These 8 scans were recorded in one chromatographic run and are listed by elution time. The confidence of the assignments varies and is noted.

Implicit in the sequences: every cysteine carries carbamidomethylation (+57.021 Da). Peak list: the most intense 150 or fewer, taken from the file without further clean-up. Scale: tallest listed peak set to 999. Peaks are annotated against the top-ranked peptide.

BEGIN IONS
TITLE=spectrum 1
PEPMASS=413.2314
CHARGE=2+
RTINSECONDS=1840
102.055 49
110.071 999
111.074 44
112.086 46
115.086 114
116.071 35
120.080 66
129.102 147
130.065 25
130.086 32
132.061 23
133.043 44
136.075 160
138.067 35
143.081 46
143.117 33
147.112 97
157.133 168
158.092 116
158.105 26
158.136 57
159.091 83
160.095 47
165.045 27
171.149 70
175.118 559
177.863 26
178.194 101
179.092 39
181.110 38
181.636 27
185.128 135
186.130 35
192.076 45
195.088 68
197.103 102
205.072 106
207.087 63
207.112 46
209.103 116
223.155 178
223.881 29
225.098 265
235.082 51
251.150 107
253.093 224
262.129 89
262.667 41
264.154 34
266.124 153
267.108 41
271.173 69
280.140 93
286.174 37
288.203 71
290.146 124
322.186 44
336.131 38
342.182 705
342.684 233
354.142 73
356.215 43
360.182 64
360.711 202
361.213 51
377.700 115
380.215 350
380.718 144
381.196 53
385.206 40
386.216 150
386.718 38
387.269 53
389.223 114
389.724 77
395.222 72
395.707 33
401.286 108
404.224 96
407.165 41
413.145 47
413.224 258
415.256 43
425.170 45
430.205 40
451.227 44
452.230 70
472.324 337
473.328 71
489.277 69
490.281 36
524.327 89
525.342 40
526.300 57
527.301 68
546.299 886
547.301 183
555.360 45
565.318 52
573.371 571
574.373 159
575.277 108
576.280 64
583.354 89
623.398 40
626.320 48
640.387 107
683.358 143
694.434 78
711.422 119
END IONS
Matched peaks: y1 +R (175.118), y2 +L (288.203), y3 +L (401.286), y4 +A (472.324), y5 +T (573.371), b2 +S(+27.99)H (253.093), b3 +T (354.142), y1-NH3 (158.092), y2-NH3 (271.173), y5-H2O (555.360), b2-H2O (235.082), b3-H2O (336.131), b4-H2O (407.165), a2 (225.098), precursor-H2O^2 (404.224), internal TAL (286.174), Imm-H (110.071), Imm-R-NH3 (112.086), Imm-H M+1 (111.074), y4 M+1 (473.328), y5 M+1 (574.373)
Potential peptides:
#1 S(+27.99)HTALLR (prob. 0.65)
#2 (+27.99)-SHTALLR (prob. 0.25)
The site of the modification is ambiguous.

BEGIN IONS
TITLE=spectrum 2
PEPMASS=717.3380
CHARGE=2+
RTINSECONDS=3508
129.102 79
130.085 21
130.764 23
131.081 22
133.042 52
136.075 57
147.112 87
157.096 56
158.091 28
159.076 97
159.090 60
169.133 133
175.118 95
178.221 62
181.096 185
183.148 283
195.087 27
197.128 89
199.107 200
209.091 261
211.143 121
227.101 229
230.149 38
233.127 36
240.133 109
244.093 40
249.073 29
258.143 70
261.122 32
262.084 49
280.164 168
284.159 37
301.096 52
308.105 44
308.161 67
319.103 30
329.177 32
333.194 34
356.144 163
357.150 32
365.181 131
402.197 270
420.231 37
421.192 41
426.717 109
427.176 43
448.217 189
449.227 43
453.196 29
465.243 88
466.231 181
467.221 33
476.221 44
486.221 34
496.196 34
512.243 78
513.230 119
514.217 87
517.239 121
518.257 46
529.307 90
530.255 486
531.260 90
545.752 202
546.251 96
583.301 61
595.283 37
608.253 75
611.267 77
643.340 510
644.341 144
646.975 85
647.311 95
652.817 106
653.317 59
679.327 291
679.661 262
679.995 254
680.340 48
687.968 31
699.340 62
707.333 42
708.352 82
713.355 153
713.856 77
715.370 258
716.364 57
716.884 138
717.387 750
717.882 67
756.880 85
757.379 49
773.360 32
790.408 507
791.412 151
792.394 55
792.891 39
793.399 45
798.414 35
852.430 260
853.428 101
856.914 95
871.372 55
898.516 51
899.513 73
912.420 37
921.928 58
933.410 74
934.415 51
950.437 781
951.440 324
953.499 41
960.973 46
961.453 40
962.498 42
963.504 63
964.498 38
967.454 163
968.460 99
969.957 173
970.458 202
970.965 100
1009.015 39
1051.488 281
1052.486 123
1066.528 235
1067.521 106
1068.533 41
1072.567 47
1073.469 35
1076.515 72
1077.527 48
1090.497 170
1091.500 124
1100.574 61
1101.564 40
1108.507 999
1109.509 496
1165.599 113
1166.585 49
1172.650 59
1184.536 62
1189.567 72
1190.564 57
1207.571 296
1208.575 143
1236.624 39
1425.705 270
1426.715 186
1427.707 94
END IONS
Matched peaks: y1 +K (147.112), y4 +D(-18.01)GT (402.197), y5 +Q (530.255), y6 +L (643.340), y7 +F (790.408), y8 +C (950.437), y9 +T (1051.488), y10 +G (1108.507), y11 +V (1207.571), y12^2 +P (652.817), b2 +EP (227.101), y1-H2O (129.102), y1-NH3 (130.085), y2-H2O (230.149), y5-H2O (512.243), y5-NH3 (513.230), y8-NH3 (933.410), y9-H2O^2 (517.239), y10-H2O (1090.497), y10-H2O^2 (545.752), y11-H2O (1189.567), y11-H2O^2 (595.283), b2-H2O (209.091), b3-H2O (308.161), b4-H2O (365.181), b5-H2O (466.231), a2 (199.107), internal GT-CO (131.081), internal VG (157.096), internal GT (159.076), internal PV-CO (169.133), internal PV (197.128), internal VGT-H2O (240.133), internal VGT (258.143), internal TC (262.084), internal CF (308.105), internal CFL (421.192), Imm-C(cam) (133.042), y5 M+1 (531.260), y10-H2O^2 M+1 (546.251), y6 M+1 (644.341), y12^2 M+1 (653.317), y7 M+1 (791.412), y8-NH3 M+1 (934.415), y8 M+1 (951.440), y9 M+1 (1052.486), y10-H2O M+1 (1091.500), y10 M+1 (1109.509), y11-H2O M+1 (1190.564), y11 M+1 (1208.575)
Potential peptides:
#1 EPVGTCFLQD(-18.01)GTK (prob. 0.50)
#2 EPVGTCFLQDGT(-18.01)K (prob. 0.40)
The site of the modification is ambiguous.

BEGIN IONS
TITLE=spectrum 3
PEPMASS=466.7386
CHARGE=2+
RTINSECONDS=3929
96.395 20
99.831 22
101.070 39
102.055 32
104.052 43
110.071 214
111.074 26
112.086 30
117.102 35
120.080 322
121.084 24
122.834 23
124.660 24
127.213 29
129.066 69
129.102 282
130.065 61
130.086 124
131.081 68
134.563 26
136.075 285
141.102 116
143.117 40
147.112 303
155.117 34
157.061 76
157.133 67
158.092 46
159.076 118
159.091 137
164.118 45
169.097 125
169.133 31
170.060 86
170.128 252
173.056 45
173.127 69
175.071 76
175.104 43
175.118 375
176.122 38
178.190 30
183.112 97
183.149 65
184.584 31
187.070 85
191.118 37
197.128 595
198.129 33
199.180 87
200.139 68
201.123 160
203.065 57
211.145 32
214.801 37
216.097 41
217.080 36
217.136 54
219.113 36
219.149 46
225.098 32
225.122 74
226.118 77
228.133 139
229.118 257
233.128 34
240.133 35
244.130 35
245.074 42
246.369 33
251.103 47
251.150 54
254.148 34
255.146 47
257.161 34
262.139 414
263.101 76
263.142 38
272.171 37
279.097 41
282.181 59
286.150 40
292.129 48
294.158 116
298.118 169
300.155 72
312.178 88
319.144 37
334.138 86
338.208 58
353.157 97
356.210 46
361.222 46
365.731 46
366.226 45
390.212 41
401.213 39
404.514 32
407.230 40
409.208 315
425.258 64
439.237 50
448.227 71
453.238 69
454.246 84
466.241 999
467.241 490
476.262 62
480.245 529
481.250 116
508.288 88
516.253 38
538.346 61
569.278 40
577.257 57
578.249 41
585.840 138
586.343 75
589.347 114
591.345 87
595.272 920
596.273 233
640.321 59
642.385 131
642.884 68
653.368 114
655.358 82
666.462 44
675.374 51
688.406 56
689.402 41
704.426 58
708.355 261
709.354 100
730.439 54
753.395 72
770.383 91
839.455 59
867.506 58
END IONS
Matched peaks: y1 +K (147.112), y2 +D (262.139), y3 +F (409.208), y4 +A (480.245), y5 +D (595.272), y6 +L (708.355), b2 +(-18.01)-EI (225.122), b3 +L (338.208), b4 +D (453.238), y1-H2O (129.102), y1-NH3 (130.086), y2-H2O (244.130), y5-H2O (577.257), y5-NH3 (578.249), a2 (197.128), internal LDA (300.155), internal DAF (334.138), Imm-E (102.055), Imm-F (120.080), Imm-F M+1 (121.084), a2 M+1 (198.129), y2 M+1 (263.142), y4 M+1 (481.250), y5 M+1 (596.273), y6 M+1 (709.354)
Potential peptides:
#1 (-18.01)-EILDAFDK (prob. 0.75)

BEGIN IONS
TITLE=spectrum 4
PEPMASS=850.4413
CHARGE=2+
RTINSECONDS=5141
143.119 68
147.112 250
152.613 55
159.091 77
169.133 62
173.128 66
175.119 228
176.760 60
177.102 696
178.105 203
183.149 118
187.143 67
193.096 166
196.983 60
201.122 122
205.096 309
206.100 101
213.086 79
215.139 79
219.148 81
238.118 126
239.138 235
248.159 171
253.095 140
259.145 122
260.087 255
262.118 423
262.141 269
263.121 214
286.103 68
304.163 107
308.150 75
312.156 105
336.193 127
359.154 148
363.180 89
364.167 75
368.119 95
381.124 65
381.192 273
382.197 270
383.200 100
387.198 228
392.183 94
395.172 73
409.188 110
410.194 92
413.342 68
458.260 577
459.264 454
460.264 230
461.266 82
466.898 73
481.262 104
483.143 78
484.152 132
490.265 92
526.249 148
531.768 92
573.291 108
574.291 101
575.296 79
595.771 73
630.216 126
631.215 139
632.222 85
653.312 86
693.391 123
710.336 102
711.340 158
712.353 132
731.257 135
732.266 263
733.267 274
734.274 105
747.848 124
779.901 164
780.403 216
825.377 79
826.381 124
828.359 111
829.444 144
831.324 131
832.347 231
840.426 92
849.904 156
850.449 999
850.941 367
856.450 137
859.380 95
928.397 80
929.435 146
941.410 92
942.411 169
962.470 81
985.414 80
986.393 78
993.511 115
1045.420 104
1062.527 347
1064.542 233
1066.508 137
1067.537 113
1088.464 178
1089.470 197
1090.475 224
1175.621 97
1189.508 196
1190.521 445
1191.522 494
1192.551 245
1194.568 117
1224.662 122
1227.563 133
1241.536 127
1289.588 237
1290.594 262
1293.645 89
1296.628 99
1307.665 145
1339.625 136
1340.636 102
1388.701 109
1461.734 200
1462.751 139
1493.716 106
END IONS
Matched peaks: y1 +K (147.112), y2 +T (248.159), y7 (693.391), y8 +Y (856.450), y9 +H (993.511), y10 +A (1064.542), y12 +TQ (1293.645), y14 +PA (1461.734), y15^2 +P (779.901), b2 +(+27.99)-LP (239.138), b3 +P (336.193), b12 (1192.551), b13 +F (1339.625), b5-H2O (490.265), y15^2 M+1 (780.403), b13 M+1 (1340.636)
Potential peptides:
#1 (+27.99)-LPPATQAHYGGAFLTK (prob. 0.40)

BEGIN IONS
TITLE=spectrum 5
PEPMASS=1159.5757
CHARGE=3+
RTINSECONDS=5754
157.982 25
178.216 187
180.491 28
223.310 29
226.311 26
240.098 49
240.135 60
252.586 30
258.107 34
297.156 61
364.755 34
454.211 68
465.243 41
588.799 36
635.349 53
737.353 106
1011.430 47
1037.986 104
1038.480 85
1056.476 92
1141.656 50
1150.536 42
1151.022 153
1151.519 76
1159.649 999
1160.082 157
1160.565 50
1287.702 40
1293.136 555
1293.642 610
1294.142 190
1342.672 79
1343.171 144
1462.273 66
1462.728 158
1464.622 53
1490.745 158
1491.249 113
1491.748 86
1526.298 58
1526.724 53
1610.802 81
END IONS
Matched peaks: y6 (737.353), y9 +FGN(+0.98) (1056.476), y26^2 (1293.136), y27^2 +V (1342.672), b2 +EQ (258.107), b18 (1490.745), b2-H2O (240.098), a18 (1462.728), internal PAA (240.135), internal QPA (297.156), internal PAAGPA (465.243), y26^2 M+1 (1293.642), y26^2 M+2 (1294.142), y27^2 M+1 (1343.171), b18 M+1 (1491.748)
Potential peptides:
#1 EQPAAGPAAVPGGGSATAVRPPVPAVDFGN(+0.98)AQEAYR (prob. 0.55)

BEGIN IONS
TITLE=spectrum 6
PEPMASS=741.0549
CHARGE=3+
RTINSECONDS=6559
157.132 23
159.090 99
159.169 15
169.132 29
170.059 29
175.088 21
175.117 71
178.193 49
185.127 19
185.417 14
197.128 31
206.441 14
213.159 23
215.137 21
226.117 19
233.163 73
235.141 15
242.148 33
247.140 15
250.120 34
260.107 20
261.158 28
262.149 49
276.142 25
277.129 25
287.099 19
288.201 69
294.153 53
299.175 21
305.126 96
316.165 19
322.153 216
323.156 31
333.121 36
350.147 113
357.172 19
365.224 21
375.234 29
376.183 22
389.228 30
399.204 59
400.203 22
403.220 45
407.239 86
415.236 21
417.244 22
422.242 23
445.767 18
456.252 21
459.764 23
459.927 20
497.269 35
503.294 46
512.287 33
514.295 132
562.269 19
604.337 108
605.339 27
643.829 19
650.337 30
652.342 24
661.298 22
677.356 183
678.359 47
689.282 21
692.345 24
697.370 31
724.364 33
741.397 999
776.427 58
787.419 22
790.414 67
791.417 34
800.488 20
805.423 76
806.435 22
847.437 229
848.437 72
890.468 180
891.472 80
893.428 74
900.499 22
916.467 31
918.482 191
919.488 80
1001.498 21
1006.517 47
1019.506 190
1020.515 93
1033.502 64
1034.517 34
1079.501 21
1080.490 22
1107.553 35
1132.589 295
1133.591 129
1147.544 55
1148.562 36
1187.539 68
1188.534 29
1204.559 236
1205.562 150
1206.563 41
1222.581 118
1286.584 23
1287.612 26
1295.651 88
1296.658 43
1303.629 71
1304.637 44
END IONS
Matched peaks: y1 +R (175.117), y2 +S (262.149), y3 +I (375.234), y4 +Q (503.294), y5 +T (604.337), y6 +W (790.414), y7 +G (847.437), y8 +A (918.482), y9 +D (1033.502), y10 +N (1147.544), y11 +G (1204.559), y12 +V (1303.629), b2 +(+27.99)-HK (294.153), b3 +I (407.239), b7 (805.423), b7^2 (403.220), b8^2 +L (459.764), b12^2 (652.342), y11-NH3 (1187.539), y12-NH3 (1286.584), b2-H2O (276.142), b2-NH3 (277.129), b3-H2O (389.228), b7-H2O (787.419), b8-H2O (900.499), b12-NH3^2 (643.829), internal GND (287.099), internal MAL (316.165), internal PVMA (399.204), internal VMAL (415.236), internal PVMAL (512.287), Imm-W (159.090), internal PVMA M+1 (400.203), y5 M+1 (605.339), y6 M+1 (791.417), y7 M+1 (848.437), y8 M+1 (919.488), y11-NH3 M+1 (1188.534), y11 M+1 (1205.562), y11 M+2 (1206.563), y12 M+1 (1304.637)
Potential peptides:
#1 (+27.99)-HKIPVMALVGNDAGWTQISR (prob. 0.75)
#2 HK(+27.99)IPVMALVGNDAGWTQISR (prob. 0.10)
The site of the modification is ambiguous.

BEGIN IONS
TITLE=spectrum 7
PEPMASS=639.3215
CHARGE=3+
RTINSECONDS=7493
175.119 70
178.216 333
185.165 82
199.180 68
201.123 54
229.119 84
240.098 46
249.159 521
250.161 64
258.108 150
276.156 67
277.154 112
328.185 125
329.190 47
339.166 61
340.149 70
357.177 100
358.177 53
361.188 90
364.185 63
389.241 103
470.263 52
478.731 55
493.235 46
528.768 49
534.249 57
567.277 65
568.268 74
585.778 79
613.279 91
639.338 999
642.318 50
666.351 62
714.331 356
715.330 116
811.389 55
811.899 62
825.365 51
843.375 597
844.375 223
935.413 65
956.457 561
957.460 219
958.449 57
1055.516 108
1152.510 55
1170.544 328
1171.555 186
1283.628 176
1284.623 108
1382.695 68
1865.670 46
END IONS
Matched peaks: y1 +R (175.119), y5 (613.279), y6 +T (714.331), y7 +E (843.375), y8 +L (956.457), y8^2 (478.731), y9 +V (1055.516), y10 +D (1170.544), y10^2 (585.778), y11 +I (1283.628), y11^2 (642.318), y12 +V (1382.695), b2 +YL (277.154), b4 +QE (534.249), y7-H2O (825.365), y14-H2O^2 (811.389), y14-NH3^2 (811.899), a2 (249.159), internal EV-CO (201.123), internal EV (229.119), internal QE-H2O (240.098), internal QE (258.108), internal VID (328.185), internal QEV-H2O (339.166), internal QEV (357.177), a2 M+1 (250.161), internal VID M+1 (329.190), internal QEV M+1 (358.177), y6 M+1 (715.330), y7 M+1 (844.375), y8 M+1 (957.460), y10 M+1 (1171.555), y11 M+1 (1284.623)
Potential peptides:
#1 YLQEVIDVLETD(-18.01)GHFR (prob. 0.80)

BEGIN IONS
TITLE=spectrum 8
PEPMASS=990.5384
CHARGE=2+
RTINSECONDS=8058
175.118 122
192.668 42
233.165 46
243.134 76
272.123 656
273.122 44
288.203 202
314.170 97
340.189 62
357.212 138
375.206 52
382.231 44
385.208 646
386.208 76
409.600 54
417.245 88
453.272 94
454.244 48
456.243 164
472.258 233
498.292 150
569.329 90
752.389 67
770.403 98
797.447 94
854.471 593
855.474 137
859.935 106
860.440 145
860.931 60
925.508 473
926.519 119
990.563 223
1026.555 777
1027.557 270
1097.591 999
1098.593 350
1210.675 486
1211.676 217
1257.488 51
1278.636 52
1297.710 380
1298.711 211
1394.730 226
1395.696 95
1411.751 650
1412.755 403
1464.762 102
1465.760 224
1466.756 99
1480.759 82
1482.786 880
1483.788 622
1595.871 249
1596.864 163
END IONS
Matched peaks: y1 +R (175.118), y2 +L (288.203), y3 +E (417.245), y7 (797.447), y8 +G (854.471), y9 +A (925.508), y10 +T (1026.555), y11 +A (1097.591), y12 +L (1210.675), y13 +S (1297.710), y14 +N (1411.751), y15 +A (1482.786), y16 +I (1595.871), b3 +AAE (272.123), b4 +L (385.208), b5 +I (498.292), b6 +A (569.329), b8 +NS (770.403), y14-NH3 (1394.730), y15-NH3 (1465.760), b8-H2O (752.389), a4 (357.212), internal EL (243.134), internal AEL (314.170), b4 M+1 (386.208), y8 M+1 (855.474), y9 M+1 (926.519), y10 M+1 (1027.557), y11 M+1 (1098.593), y12 M+1 (1211.676), y13 M+1 (1298.711), y14 M+1 (1412.755), y15-NH3 M+1 (1466.756), y15 M+1 (1483.788), y16 M+1 (1596.864)
Potential peptides:
#1 AAELIANSLATAGD(-18.01)GLIELR (prob. 0.85)
Share of listed intensity explained: 86% | Backbone bonds with an ion: 14 of 19

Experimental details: The origin of the sample is Homo sapiens. RPE pellets freeze/thawed, differential centrifugation to organelle-enriched fraction; surfactant cocktail extraction, precipitation, on-pellet tryptic digestion; nano-LC (65 cm C18, 180 min) Orbitrap Fusion Lumos DDA, HCD, 240k MS1 (IonStar label-free). Recorded for this sample: material: retinal pigment epithelium, organelle-enriched fraction; clinical group: early AMD (Minnesota Grading System stage 2). Protease for the digest: trypsin. Instrument = Orbitrap Fusion Lumos.